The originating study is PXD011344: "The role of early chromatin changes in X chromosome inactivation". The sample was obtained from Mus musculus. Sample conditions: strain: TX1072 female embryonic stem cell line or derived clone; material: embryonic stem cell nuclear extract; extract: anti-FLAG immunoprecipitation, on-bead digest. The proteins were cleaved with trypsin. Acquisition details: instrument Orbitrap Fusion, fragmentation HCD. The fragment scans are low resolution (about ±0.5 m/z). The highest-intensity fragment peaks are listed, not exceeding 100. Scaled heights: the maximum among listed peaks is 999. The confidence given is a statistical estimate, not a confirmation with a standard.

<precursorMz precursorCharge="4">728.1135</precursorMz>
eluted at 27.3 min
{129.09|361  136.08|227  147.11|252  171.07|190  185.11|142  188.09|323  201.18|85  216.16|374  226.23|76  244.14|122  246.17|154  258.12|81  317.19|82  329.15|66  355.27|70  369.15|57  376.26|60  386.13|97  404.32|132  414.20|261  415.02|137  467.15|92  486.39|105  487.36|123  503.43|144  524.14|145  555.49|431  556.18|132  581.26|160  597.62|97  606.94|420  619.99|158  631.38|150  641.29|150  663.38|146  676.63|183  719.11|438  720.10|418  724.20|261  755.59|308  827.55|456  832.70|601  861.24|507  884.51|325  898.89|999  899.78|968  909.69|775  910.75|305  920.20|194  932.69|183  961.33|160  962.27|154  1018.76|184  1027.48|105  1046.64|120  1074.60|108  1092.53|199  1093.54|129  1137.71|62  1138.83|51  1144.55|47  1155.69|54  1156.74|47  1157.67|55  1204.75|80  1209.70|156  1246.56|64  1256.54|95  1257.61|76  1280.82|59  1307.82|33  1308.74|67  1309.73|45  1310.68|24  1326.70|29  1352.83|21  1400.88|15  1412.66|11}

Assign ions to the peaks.
898.89 = y26^3; 909.69 = y18^2; 832.70 = y16^2; 861.24 = y17^2; 827.55 = y8; 555.49 = y16^3; 606.94 = y18^3; 216.16 = b2; 129.09 = y1-H2O; 884.51 = b26^3; 188.09 = a2; 755.59 = y14^2; 147.11 = y1; 1092.53 = b10; 1018.76 = y20^2; 932.69 = y27^3; 961.33 = y19^2; 641.29 = y19^3; 631.38 = y6; 503.43 = y5; 404.32 = y4; 1093.54 = b10+i; 386.13 = b4-H2O; 317.19 = y3; 1246.56 = b12; 376.26 = a4; 1155.69 = y11; 1156.74 = y11+i; 1326.70 = b13-NH3

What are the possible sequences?
NTSTVDKQDCPGPGPEKEQAPVQVSGIK
Certainty: firm, 99%
Other possibilities: none found

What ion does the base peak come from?
It is y26^3 at m/z 898.89: the last 26 residues (STVDKQDCPGPGPEKEQAPVQVSGIK), charge 3+.

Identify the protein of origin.
Retroelement silencing factor 1 (Resf1, Q5DTW7), residues 1420 to 1447.